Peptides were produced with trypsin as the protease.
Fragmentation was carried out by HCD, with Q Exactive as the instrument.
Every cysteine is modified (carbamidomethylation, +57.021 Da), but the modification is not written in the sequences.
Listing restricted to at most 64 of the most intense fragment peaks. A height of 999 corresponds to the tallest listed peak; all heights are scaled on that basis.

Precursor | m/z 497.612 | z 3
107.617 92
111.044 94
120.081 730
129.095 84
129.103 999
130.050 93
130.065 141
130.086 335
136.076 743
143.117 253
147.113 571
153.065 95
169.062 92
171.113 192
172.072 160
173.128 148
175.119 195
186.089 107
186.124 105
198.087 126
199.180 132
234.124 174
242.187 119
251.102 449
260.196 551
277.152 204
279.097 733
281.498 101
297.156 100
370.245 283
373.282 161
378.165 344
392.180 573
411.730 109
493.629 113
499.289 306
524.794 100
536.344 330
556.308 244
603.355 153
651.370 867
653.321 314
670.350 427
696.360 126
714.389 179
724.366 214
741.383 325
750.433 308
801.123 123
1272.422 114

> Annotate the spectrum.
147.113,y1+ +K
260.196,y2+ +I
373.282,y3+ +L
536.344,y4+ +Y
651.370,y5+ +D
750.433,y6+ +V
186.124,b2+ +KG
370.245,b4+ +LA
499.289,b5+ +E
556.308,b6+ +G
670.350,b7+ +N
741.383,b8+ +A
129.103,y1-H2O+
130.086,y1-NH3+
242.187,y2-H2O+
653.321,b7-NH3+
724.366,b8-NH3+
411.730,b9-H2O++
143.117,int GL-CO
171.113,int GL
172.072,int GN
186.089,int NA
251.102,int DY-CO
277.152,int YL
279.097,int DY
378.165,int VDY
392.180,int DYL
136.076,imm Y

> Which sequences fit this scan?
KGLAEGNAVDYLIK
Match confidence: 0.99

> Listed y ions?
y1, y2, y3, y4, y5 and y6.

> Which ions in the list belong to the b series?
b2, b4, b5, b6, b7 and b8.

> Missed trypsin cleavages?
Total missed: 1 (after K1).

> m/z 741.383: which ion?
m/z 741.383: b8+, the first 8 residues (KGLAEGNA), charge 1+.